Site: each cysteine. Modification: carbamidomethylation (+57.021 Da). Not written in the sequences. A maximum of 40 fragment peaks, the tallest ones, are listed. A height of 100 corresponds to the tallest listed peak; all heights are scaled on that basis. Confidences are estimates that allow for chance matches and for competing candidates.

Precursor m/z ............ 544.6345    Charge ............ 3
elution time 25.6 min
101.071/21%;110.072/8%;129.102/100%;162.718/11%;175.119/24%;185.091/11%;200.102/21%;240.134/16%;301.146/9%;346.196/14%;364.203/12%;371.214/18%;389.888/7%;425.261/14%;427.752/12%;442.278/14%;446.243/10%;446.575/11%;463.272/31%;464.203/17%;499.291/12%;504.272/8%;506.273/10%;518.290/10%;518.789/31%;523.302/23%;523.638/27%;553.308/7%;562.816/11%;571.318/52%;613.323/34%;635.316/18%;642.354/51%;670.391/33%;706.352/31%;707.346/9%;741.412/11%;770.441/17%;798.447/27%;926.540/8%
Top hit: ARELTVQKAEALM[Oxidation]R (99%)
Formula: C68H122N22O22S
Precursor mass error: -0.5 ppm
From protein: Protein cholesin (CHLSN, Q9BRJ6)
Observed mass: 1630.882 Da
Fragment ions:
- imm(Q), 101.071
- y1, 175.119
- y4-CH4SO, 442.278
- b9 2+, 499.291
- y4, 506.273
- parent-CH4SO 3+, 523.302
- parent-CH4SO 3+ isotope, 523.638
- b5-H2O, 553.308
- b5, 571.318
- y5, 635.316
- y6-CH4SO, 642.354
- b6, 670.391
- y6, 706.352
- b7, 798.447
- b8, 926.540

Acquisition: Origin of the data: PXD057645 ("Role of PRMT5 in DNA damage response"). Biological source: Homo sapiens. Experimental condition: treatment: untreated. Enzymatic digestion was performed using trypsin. The spectra come from Orbitrap Exploris 240, and fragmentation was by HCD.